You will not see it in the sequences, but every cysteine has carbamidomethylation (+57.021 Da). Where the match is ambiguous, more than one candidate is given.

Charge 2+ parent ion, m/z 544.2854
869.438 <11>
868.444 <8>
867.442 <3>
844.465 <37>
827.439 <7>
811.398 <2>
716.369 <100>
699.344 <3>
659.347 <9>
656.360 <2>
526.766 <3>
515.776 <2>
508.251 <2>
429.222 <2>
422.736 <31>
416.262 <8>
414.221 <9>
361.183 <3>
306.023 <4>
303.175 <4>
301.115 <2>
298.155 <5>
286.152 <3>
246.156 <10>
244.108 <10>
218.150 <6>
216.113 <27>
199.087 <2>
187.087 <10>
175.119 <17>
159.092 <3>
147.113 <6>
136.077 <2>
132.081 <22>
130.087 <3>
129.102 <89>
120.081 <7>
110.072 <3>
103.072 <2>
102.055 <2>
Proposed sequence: GWKGNELQR
Confidence: secure, 99%
Alternatives: none
Mods: none; Elemental formula: C47H74N16O14; Monoisotopic mass: 1086.5570 Da; Share of listed intensity explained: 57%; Bond coverage: 7 of 8
Matched peaks:
175.119 y1
303.175 y2
416.262 y3
659.347 y5
716.369 y6
844.465 y7
422.736 y7++
515.776 y8++
244.108 b2
429.222 b4
286.152 y2-NH3
699.344 y6-NH3
827.439 y7-NH3
414.221 y7-NH3++
216.113 a2
301.115 internal GNE
102.055 imm E
159.092 imm W

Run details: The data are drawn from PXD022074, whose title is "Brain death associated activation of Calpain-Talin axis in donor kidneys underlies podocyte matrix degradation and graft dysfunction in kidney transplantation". This sample is of Homo sapiens origin. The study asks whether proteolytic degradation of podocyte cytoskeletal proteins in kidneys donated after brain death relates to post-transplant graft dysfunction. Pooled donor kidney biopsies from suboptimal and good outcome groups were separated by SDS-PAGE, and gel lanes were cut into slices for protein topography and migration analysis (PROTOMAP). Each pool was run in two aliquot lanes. Peptides were produced with trypsin as the protease. The spectra were recorded on Q Exactive HF.